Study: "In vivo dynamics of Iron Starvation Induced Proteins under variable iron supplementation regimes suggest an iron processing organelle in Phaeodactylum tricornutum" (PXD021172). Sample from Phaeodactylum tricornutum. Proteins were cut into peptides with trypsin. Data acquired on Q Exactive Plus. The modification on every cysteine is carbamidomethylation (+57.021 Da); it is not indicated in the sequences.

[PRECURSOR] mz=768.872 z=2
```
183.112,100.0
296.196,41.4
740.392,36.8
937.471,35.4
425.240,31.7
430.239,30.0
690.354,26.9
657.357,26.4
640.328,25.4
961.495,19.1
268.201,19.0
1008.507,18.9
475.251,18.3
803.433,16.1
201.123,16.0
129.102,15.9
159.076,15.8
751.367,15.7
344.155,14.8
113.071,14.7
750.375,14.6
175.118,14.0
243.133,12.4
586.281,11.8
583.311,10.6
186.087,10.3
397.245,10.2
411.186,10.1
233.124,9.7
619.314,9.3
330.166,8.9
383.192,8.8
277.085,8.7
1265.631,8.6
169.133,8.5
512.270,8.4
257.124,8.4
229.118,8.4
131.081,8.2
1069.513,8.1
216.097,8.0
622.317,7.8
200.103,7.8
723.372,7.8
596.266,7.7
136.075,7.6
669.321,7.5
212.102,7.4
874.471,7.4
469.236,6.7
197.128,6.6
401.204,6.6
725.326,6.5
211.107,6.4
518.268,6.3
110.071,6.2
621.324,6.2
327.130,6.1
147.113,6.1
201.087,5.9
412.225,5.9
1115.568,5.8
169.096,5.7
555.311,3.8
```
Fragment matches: 175.118 = y(1) +R; 518.268 = y(5); 619.314 = y(6) +T; 690.354 = y(7) +A; 803.433 = y(8) +I; 874.471 = y(9) +A; 961.495 = y(10) +S; 229.118 = b(2) +EV; 211.107 = b(2)-H2O; 411.186 = b(4)-H2O; 201.123 = a(2); 330.166 = a(3)
Call: EVEAM(ox)SAIATASANR - 0.99
Modifications: oxidation on M5
Bonds covered: 8 of 14
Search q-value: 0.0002
Protein match: PCI domain-containing protein (PTTT1_LOCUS39520, A0A8J9TBQ1)
Protein positions: 18-32
Species: Phaeodactylum tricornutum
Measured neutral mass: 1535.729 Da
Residues the ladder does not order: E1-V2, E3-M5, A11-N14